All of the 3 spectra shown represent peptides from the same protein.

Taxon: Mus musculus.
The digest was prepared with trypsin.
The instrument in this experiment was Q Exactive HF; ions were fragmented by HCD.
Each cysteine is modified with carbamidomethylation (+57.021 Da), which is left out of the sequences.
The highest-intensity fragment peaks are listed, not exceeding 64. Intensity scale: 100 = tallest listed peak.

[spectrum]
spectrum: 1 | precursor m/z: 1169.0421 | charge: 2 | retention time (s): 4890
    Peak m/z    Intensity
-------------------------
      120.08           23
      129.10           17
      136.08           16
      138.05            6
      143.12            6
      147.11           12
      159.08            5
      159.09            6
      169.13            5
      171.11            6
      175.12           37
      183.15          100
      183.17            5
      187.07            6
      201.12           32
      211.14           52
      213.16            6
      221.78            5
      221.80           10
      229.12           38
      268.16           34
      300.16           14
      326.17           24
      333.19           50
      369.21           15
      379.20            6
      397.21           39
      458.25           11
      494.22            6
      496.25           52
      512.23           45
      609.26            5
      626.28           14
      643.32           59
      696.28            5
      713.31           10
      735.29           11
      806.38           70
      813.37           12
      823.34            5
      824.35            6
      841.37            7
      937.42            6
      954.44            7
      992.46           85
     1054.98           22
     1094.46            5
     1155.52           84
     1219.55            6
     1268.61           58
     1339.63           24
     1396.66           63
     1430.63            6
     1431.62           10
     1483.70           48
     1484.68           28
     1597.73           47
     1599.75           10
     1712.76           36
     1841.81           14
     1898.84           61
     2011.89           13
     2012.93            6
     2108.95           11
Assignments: 175.12 is y1; 333.19 is y3; 496.25 is y4; 643.32 is y5; 806.38 is y6; 992.46 is y7; 1155.52 is y8; 1268.61 is y9; 1339.63 is y10; 1396.66 is y11; 1483.70 is y12; 1597.73 is y13; 1712.76 is y14; 1898.84 is y16; 2011.89 is y17; 2108.95 is y18; 1054.98 is y18++; 229.12 is b2; 326.17 is b3; 201.12 is a2; 143.12 is internal LG-CO; 159.08 is internal GT; 171.11 is internal LG; 183.15 is internal PL-CO; 187.07 is internal GE; 211.14 is internal PL; 268.16 is internal PLG; 300.16 is internal LGE; 397.21 is internal EPLG; 512.23 is internal PLGED; 626.28 is internal PLGEDN; 120.08 is immonium F; 136.08 is immonium Y; 159.09 is immonium W
What it could be:
* VEPLGEDNSGALYWYFYGTR [99%]

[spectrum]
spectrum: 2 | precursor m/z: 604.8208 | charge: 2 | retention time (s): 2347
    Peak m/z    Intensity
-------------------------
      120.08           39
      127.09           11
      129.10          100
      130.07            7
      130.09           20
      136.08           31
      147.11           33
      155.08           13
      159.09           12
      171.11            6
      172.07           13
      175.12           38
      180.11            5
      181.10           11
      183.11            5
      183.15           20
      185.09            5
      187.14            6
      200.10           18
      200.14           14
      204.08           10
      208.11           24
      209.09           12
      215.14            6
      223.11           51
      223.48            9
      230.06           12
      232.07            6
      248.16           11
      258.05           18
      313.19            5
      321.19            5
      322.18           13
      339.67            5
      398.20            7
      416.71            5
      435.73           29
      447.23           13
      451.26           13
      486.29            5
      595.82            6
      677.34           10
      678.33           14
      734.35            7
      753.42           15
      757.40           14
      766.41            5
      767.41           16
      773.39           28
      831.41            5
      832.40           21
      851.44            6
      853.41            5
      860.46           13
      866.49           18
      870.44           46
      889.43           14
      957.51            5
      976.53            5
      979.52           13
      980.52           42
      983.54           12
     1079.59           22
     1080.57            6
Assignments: 147.11 is y1; 248.16 is y2; 773.39 is y6; 870.44 is y7; 435.73 is y7++; 983.54 is y8; 1080.57 is y9; 129.10 is y1-H2O; 130.09 is y1-NH3; 853.41 is y7-NH3; 208.11 is b2-H2O; 209.09 is b2-NH3; 321.19 is b3-H2O; 322.18 is b3-NH3; 757.40 is b7-H2O; 595.82 is prec-H2O++; 159.09 is immonium W
What it could be:
* QPIPPNQWTK [99%]

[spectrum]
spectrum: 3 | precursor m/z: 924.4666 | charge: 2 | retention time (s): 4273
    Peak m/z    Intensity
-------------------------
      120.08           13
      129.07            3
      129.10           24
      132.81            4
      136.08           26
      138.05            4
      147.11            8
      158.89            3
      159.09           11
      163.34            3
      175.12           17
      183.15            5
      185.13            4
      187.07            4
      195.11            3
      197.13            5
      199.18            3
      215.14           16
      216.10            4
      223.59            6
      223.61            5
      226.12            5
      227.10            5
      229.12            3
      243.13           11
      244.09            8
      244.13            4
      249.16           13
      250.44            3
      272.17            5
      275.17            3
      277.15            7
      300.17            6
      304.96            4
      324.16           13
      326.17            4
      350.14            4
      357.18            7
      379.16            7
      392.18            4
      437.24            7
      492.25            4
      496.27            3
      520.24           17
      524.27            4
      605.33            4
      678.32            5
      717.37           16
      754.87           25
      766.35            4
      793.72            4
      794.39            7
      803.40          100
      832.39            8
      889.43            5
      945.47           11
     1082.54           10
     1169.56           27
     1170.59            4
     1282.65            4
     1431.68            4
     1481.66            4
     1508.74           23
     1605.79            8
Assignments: 175.12 is y1; 717.37 is y6; 832.39 is y7; 945.47 is y8; 1082.54 is y9; 1169.56 is y10; 1282.65 is y11; 1508.74 is y13; 754.87 is y13++; 1605.79 is y14; 803.40 is y14++; 243.13 is b2; 437.24 is b4; 794.39 is y14-H2O++; 215.14 is a2; 195.11 is internal PP; 227.10 is internal PE; 229.12 is internal LD; 324.16 is internal PPE; 524.27 is internal PPELS
What it could be:
* ELPPELSHLDLNSPMR [99%]

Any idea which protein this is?
Chromatin remodeling regulator CECR2 (Cecr2, E9Q2Z1).

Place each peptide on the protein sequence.
VEPLGEDNSGALYWYFYGTR (144-163), ELPPELSHLDLNSPMR (390-405), QPIPPNQWTK (805-814).

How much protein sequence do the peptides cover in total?
3%, that is 46 of 1453 residues.